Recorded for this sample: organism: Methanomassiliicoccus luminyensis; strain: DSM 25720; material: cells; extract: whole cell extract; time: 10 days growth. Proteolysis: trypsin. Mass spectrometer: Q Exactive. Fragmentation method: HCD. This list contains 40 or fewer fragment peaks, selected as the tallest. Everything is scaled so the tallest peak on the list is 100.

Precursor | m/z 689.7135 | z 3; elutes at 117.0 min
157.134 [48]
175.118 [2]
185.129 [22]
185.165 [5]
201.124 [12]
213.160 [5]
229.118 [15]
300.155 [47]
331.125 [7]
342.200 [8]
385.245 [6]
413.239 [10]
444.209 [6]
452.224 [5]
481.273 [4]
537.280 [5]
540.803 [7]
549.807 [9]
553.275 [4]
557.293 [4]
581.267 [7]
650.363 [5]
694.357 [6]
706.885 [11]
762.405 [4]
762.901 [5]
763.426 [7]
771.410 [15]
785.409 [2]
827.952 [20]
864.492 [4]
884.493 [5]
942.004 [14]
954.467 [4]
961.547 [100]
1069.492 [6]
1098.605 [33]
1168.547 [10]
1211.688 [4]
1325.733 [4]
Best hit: no confident match
Measured neutral mass: 2066.119 Da